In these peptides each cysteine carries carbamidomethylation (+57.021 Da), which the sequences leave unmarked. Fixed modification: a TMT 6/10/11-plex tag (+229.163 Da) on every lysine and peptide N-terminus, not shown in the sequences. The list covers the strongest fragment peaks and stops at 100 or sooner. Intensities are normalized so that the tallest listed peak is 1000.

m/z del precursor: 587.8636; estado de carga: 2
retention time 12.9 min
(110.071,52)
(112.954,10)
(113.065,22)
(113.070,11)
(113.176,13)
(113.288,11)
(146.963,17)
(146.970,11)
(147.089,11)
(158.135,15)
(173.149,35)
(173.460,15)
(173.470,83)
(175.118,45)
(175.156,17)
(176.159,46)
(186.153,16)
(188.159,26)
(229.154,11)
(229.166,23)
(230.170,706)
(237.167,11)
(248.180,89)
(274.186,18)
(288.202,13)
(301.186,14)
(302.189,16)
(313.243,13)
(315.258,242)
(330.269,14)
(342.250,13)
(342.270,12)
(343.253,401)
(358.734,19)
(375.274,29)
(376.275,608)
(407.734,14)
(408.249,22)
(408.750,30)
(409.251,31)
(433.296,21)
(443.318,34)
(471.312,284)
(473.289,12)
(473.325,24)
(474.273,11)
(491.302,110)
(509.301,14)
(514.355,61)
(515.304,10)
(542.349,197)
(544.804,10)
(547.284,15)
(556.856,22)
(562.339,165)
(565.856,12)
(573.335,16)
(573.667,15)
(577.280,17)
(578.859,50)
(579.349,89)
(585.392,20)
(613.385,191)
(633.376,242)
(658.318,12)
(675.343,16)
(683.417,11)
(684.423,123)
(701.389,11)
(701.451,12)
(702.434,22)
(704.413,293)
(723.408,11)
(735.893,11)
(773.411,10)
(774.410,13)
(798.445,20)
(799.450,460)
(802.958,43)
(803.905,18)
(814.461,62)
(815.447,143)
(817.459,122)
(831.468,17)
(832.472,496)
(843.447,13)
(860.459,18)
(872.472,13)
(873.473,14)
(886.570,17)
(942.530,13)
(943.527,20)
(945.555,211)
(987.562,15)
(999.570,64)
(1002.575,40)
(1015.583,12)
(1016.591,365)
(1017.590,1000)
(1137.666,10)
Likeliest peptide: IQAAADK, 0.99
Elemental formula: C46[13C]8H93N11[15N]2O15 | Calculated monoisotopic mass: 1173.7123 Da | Error: +0.3 ppm | Intensity explained: 61% | Backbone bonds with an ion: 6 of 6 | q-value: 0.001 | Protein's organism: Chaetomium thermophilum | Observed mass: 1173.713 Da
Fragment matches: 230.170 = cleaved tag; 315.258 = a1+; 343.253 = b1+; 376.275 = y1+; 407.734 = y6-H2O++; 443.318 = a2+; 471.312 = b2+; 473.289 = y2-H2O+; 474.273 = y2-NH3+; 491.302 = y2+; 514.355 = a3+; 542.349 = b3+; 562.339 = y3+; 578.859 = parent-H2O++; 579.349 = parent-NH3++; 585.392 = a4+; 613.385 = b4+; 633.376 = y4+; 684.423 = b5+; 704.413 = y5+; 799.450 = b6+; 814.461 = y6-H2O+; 815.447 = y6-NH3+; 832.472 = y6+

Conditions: Organism: Thermochaetoides thermophila. Recorded for this sample: strain: CGMCC 3.17990; material: mycelium; medium: CCM medium; time: 3 days growth; temperature: 30, 50 and 55 °C mixed in one TMT set; fraction: 2. The digesting enzyme was trypsin. Acquisition: HCD on Q Exactive Plus.